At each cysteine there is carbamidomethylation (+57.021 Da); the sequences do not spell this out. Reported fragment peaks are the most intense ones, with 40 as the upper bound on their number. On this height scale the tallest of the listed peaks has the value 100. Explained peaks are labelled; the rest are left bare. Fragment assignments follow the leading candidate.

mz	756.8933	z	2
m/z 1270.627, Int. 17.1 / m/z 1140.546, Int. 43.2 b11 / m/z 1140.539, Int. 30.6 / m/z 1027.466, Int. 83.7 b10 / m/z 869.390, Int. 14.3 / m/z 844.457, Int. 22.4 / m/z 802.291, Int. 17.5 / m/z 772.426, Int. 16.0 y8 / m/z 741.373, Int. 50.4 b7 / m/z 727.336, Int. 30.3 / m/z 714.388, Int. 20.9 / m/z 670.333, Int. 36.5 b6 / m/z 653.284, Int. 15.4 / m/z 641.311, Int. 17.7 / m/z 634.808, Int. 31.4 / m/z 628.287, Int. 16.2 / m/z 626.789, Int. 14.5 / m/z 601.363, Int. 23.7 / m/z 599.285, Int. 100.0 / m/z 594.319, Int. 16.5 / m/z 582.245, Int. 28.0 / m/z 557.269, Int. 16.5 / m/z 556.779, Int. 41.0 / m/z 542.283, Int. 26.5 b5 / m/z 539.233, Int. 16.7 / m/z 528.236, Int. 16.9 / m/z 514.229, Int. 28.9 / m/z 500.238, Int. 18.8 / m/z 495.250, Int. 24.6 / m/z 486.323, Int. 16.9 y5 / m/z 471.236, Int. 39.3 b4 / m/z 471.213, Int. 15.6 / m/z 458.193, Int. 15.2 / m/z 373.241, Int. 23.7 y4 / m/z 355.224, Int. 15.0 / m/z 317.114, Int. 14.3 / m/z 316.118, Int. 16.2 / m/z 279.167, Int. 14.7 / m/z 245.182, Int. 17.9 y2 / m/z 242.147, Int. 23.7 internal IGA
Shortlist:
* LLDEAQAGDNIGALL (prob. 0.99)
Chemical formula: C65H109N17O24
Monoisotopic mass: 1511.7831 Da
Error: -7.3 ppm
Share of listed intensity explained: 36%
Order not fixed by the main ion series: L1-E4, G8-N10, G12-A13

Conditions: The protease used was trypsin.